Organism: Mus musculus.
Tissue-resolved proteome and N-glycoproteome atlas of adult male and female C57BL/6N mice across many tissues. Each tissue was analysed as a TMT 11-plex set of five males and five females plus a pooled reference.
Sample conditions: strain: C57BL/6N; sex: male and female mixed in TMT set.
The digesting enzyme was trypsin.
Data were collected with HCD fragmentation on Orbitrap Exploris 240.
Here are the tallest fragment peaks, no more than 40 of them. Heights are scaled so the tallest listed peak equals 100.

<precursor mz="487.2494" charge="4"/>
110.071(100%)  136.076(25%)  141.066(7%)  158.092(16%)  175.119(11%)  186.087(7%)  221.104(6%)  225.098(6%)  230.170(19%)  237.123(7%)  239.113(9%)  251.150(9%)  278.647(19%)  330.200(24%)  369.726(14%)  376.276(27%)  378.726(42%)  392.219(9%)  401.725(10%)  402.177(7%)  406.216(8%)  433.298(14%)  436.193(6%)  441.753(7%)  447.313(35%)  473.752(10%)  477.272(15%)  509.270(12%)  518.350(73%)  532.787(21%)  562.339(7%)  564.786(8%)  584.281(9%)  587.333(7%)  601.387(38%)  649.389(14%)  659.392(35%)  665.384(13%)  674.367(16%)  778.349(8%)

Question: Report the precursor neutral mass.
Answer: 1944.968 Da = 4 × (m/z − 1.00728).

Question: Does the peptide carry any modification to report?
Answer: Yes; oxidation on M13 and a TMT 6/10/11-plex tag on K16.

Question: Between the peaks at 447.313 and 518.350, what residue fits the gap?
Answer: Delta = 71.037; match: alanine (A) (residue mass 71.037).

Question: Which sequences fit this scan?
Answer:
1) NAIHTYTQAGSHM(ox)AAK(tmt) (confidence 0.85)
2) NAIHTYTQAGSH(ox)MAAK(tmt) (confidence 0.15)

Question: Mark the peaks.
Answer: 376.276 = y1+ +K(tmt), 447.313 = y2+ +A, 518.350 = y3+ +A, 665.384 = y4+ +M(ox), 401.725 = y5++ +H, 473.752 = y7++ +GS, 509.270 = y8++ +A, 186.087 = b2+ +NA, 601.387 = y4-CH4SO+, 369.726 = y5-CH4SO++, 441.753 = y7-CH4SO++, 477.272 = y8-CH4SO++, 564.786 = y9-NH3++, 158.092 = a2+, 221.104 = internal-HT-H2O, 225.098 = internal-SH, 239.113 = internal-HT, 251.150 = internal-IH, 402.177 = internal-HTY, 110.071 = immonium H, 136.076 = immonium Y, 230.170 = tag ion

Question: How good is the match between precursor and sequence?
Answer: The calculated m/z equals 487.2492; accordingly, the error equals +0.3 ppm.

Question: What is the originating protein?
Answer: Catalase (Cat, P24270), residues 507 to 522.